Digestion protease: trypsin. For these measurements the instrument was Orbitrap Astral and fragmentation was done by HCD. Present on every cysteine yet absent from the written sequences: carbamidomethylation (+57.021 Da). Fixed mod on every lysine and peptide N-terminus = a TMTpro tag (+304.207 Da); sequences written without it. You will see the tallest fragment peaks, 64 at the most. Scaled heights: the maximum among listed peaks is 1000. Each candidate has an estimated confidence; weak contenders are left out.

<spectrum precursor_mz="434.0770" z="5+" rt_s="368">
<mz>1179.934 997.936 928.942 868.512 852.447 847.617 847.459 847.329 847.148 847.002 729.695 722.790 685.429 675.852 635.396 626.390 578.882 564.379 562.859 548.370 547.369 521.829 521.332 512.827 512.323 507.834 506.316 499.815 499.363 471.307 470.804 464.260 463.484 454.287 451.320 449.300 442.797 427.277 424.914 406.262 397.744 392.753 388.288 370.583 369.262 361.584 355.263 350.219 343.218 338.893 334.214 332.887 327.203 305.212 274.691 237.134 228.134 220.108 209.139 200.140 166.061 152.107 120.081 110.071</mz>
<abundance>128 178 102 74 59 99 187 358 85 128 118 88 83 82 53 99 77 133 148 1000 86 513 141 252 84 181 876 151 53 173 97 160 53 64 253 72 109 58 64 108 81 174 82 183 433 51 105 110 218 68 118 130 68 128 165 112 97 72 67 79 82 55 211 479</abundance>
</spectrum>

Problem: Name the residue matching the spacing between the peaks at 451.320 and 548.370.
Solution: Taking the difference yields 97.050, in agreement with proline (P), residue mass 97.053.

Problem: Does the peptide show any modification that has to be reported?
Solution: Modifications to report: none.

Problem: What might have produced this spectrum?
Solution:
1. KFGTINIVHPK (0.99)

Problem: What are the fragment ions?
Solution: imm H at 110.071, imm F at 120.081, internal IN-CO at 200.140, internal VH-CO at 209.139, internal IN at 228.134, internal VH at 237.134, y2^2+ at 274.691, tag ion at 305.212, internal NIV at 327.203, y3^2+ at 343.218, internal IVH at 350.219, b1^2+ at 369.262, y4^2+ at 392.753, b2^2+ at 442.797, y5^2+ at 449.300, y1 at 451.320, internal NIVH at 464.260, b3^2+ at 471.307, y6^2+ at 506.316, b4-H2O^2+ at 512.827, b4^2+ at 521.829, y2 at 548.370, y7^2+ at 562.859, b6-H2O^2+ at 626.390, b6^2+ at 635.396, y3 at 685.429, p^3+ at 722.790

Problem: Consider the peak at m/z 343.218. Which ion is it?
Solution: That peak, m/z 343.218, is y3^2+: the last 3 residues (HPK), charge 2+.

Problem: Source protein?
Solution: Phosphoserine aminotransferase (PSAT1, Q9Y617), residues 117 to 127.